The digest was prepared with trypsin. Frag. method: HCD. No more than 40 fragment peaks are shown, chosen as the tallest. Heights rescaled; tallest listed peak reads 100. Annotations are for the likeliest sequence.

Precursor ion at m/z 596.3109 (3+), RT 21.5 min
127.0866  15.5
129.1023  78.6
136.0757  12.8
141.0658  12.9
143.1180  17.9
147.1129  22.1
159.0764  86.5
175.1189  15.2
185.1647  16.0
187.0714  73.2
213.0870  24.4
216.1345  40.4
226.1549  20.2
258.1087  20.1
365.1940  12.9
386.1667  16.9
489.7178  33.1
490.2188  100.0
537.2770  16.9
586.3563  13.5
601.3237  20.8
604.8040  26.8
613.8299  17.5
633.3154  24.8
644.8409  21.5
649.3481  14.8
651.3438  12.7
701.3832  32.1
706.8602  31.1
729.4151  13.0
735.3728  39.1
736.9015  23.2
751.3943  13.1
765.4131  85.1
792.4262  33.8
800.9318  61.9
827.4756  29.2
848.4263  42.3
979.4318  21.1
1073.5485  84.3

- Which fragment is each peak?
  y1 +K at 147.1129 | y6 at 586.3563 | y11 at 1073.5485 | y11 2+ at 537.2770 | y12 2+ +K at 601.3237 | y13 2+ +S at 644.8409 | y14 2+ +I at 701.3832 | y15 2+ +A at 736.9015 | y16 2+ +G at 765.4131 | y17 2+ +A at 800.9318 | b2 +N(deam)A at 187.0714 | b3 +A at 258.1087 | b5 +GA at 386.1667 | y1-H2O at 129.1023 | a2 at 159.0764 | int(SK) at 216.1345 | int(KP) at 226.1549

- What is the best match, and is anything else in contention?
  N(deam)AAGAISKPSDSTGPITAK (secure)